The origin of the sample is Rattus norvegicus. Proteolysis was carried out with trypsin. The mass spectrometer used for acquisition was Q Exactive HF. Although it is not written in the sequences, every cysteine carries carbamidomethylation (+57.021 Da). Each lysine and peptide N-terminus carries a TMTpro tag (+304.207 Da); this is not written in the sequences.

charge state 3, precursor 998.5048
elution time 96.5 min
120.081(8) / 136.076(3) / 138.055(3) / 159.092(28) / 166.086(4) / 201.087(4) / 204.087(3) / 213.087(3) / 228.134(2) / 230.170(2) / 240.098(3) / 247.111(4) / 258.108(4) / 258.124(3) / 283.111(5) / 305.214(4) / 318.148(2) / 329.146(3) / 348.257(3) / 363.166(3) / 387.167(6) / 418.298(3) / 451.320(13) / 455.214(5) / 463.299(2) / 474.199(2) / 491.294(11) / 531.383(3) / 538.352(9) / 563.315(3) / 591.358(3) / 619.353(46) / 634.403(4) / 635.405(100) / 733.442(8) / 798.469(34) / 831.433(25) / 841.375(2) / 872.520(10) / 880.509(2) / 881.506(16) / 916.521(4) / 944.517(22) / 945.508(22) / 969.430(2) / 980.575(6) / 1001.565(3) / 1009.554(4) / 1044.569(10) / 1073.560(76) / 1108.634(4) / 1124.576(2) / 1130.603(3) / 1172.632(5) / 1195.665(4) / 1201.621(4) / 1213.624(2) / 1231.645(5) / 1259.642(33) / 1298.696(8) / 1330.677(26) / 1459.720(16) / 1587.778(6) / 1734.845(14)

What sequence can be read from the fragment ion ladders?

The precursor m/z of 998.5048 at charge 3+ translates to a neutral mass of 2992.493 Da.

The y series is read from the C-terminus and starts from water plus a proton (19.018):
y1 451.320: +432.302 = K(+304.21)
y2 538.352: +87.032 = S
y3 635.405: +97.053 = P
y4 798.469: +163.064 = Y
y5 945.508: +147.039 = M(+15.99)
y6 1044.569: +99.061 = V
y ion 1172.632: +128.063 = perhaps Q, or A + G (order unknown)
What is left from the last y ion to MH+: 1820.87 = an unread stretch

Reading from the N-terminal end, the b series starts at a proton (1.007):
b1 491.294: +490.287 = W with the terminal +304.21
b2 619.353: +128.059 = Q
b4 831.433: +212.080 = perhaps D + P (order unknown)
b5 944.517: +113.084 = L/I
b6 1073.560: +129.043 = E
b7 1259.642: +186.082 = W
b8 1330.677: +71.035 = A
b9 1459.720: +129.043 = E
b10 1587.778: +128.058 = Q
b11 1734.845: +147.067 = F

Given the precursor mass, the b ion at 1734.845 and the y ion at 1172.632 break bonds that are 87.03 apart: S

That gives WQ[212.080]LEWAEQFS[128.063]VM[Oxidation]YPSK; these steps do not settle the rest. Read L as L or I.

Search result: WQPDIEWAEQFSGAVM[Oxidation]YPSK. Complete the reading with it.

The gap of 212.080 is PD, calculated 212.080.
The gap of 128.063 is GA, calculated 128.059.
Calculated mass 2992.493 Da; observed 2992.493 Da.

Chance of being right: 99%
Annotated peaks: 451.320 (y1), 538.352 (y2), 635.405 (y3), 798.469 (y4), 945.508 (y5), 1044.569 (y6), 1172.632 (y8), 491.294 (b1), 619.353 (b2), 831.433 (b4), 944.517 (b5), 1073.560 (b6), 1259.642 (b7), 1330.677 (b8), 1459.720 (b9), 1587.778 (b10), 1734.845 (b11), 881.506 (y5-CH4SO), 980.575 (y6-CH4SO), 1108.634 (y8-CH4SO), 1195.665 (y9-CH4SO), 463.299 (a1), 591.358 (a2), 916.521 (a5), 1231.645 (a7), 201.087 (internal AE), 213.087 (internal PD), 228.134 (internal GAV), 240.098 (internal EQ-H2O), 247.111 (internal VM[Oxidation]), 258.108 (internal EQ), 258.124 (internal WA), 318.148 (internal AVM[Oxidation]), 329.146 (internal AEQ), 363.166 (internal QFS), 387.167 (internal EWA), 455.214 (internal PDIE), 120.081 (imm F), 136.076 (imm Y), 159.092 (imm W), 305.214 (cleaved tag)
Likely also present: LISDFEDTDGEGGAYTDNELDEPAEEPLVSSITR/4 at m/z 997.97, with 531.383 (b2), 563.315 (y5), 733.442 (b4), 872.520 (y8), 880.509 (b5), 1001.565 (y9), 1009.554 (b6), 1124.576 (b7), 1130.603 (y10), 1298.696 (y12)